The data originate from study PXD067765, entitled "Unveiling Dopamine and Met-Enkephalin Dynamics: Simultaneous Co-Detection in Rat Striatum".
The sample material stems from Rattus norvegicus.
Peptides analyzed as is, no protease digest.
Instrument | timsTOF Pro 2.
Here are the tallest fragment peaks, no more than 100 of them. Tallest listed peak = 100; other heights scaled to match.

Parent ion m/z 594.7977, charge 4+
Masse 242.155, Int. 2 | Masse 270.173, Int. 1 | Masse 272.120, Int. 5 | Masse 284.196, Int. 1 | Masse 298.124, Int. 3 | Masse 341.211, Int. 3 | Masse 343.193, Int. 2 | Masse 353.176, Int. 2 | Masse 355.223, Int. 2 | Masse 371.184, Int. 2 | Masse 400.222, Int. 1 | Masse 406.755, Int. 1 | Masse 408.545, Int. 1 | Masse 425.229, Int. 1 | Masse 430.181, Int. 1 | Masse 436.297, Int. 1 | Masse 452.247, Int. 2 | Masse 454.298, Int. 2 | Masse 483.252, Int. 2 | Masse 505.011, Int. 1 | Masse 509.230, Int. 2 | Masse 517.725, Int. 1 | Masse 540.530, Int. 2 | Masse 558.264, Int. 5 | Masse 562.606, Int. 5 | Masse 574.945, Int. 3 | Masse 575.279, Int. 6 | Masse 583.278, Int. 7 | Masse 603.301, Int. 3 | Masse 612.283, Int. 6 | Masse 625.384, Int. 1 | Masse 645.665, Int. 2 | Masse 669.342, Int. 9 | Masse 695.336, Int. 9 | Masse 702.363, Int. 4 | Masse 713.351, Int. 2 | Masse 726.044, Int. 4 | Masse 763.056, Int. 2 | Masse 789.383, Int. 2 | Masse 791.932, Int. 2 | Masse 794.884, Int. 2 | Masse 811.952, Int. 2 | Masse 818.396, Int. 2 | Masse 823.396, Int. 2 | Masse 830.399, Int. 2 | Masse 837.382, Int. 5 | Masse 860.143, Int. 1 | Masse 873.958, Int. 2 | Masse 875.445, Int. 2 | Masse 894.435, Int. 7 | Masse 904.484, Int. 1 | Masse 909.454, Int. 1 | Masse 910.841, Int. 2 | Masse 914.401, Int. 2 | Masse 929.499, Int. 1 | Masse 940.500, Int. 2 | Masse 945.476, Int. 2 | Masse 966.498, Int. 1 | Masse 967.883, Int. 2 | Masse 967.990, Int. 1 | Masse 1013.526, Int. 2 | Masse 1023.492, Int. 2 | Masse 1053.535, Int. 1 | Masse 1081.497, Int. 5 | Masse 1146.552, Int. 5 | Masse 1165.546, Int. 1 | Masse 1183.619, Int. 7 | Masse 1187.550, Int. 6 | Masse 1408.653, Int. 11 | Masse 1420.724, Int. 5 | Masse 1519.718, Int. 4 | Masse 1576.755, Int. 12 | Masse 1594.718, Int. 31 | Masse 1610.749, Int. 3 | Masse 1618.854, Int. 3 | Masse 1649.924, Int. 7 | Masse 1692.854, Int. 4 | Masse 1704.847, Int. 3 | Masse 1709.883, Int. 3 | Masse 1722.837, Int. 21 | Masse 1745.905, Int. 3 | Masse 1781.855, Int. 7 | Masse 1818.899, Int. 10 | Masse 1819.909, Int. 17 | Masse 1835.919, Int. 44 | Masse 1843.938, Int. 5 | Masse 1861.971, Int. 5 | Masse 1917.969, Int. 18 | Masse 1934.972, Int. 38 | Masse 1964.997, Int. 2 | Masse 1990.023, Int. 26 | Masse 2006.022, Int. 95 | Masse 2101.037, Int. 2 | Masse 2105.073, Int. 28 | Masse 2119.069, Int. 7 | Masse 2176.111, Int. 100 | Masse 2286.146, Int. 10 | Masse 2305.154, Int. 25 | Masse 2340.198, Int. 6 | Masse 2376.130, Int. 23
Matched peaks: y4+ = 430.181 | y6+ +HK = 695.336 | y7+ +Q = 823.396 | y8+ +A = 894.435 | y9+ +E = 1023.492 | y12+ +QEK = 1408.653 | y14+ +GE = 1594.718 | y15+ +K = 1722.837 | y15+++ = 574.945 | y16+ +L = 1835.919 | y17+ +V = 1934.972 | y17++ = 967.990 | y17+++ = 645.665 | y18+ +A = 2006.022 | y18+++ = 669.342 | y19+ +V = 2105.073 | y19+++ = 702.363 | y20+ +A = 2176.111 | y20+++ = 726.044 | y21+ +E = 2305.154 | b3+ +AEA = 272.120 | b4+ +V = 371.184 | b17+ = 1818.899 | b21+++ = 763.056 | y13-H2O+ = 1519.718 | y14-H2O+ = 1576.755 | y15-H2O+ = 1704.847 | y16-H2O++ = 909.454 | y17-NH3+ = 1917.969 | b4-H2O+ = 353.176 | a4+ = 343.193 | internal VAV = 270.173 | internal AVL = 284.196 | internal AVAV = 341.211 | y15+++ isotope = 575.279 | b17+ isotope = 1819.909
Proposed sequence: AEAVAVLKGEQEKEAQHKDQPA (prob. 0.99)
Formula: C101H166N30O36
Theoretical neutral mass: 2375.2081 Da
Mass error: -19.5 ppm
Matched intensity: 69%
Bonds covered: 16 of 21
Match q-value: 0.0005
Source protein: Microtubule-associated protein 2 (Map2, P15146)
Residues: 100-121